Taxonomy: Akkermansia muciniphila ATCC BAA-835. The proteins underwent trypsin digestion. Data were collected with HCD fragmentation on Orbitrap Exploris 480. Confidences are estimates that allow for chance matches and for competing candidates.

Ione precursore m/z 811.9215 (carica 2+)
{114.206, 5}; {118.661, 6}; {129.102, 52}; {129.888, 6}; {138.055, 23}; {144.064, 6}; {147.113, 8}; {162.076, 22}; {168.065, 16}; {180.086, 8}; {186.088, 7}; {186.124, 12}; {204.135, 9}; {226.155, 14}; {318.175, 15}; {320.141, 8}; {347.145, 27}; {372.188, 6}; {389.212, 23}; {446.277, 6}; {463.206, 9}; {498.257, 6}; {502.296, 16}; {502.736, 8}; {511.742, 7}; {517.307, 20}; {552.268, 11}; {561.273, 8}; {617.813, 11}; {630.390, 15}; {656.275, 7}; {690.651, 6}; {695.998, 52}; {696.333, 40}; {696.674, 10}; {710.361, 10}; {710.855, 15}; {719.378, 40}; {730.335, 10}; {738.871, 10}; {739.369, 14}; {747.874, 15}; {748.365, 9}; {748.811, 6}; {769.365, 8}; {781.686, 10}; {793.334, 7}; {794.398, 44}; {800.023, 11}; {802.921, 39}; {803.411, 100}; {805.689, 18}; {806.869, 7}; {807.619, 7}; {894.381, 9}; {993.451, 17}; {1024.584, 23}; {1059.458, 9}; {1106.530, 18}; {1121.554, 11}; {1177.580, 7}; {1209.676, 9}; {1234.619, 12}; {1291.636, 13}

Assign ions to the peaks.
129.102 y1-H2O; 147.113 y1; 186.088 b2; 446.277 y4; 517.307 y5; 630.390 y6; 656.275 b8; 710.855 y15-NH3++; 719.378 y15++; 738.871 b16++; 739.369 b16++ M+1; 793.334 b9; 802.921 precursor-H2O++; 803.411 precursor-NH3++; 894.381 b10; 993.451 b11; 1024.584 y10; 1106.530 b12; 1177.580 b13; 1209.676 y12; 1291.636 b14

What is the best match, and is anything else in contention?
GQGGNNAGHTVIANGKK
Conf.: 95%
Not ruled out: GQGGNNAGHTVIANKGK, probability 5%
Two adjacent residues could be the other way round.

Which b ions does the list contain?
b2, b8, b9, b10, b11, b12, b13, b14 and b16.

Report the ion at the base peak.
m/z 803.411 is precursor-NH3++: the whole peptide after loss of ammonia.

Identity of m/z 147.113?
The peak at m/z 147.113 belongs to y1, i.e. the last residue (K), charge 1+.

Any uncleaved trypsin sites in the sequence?
1 (after K16).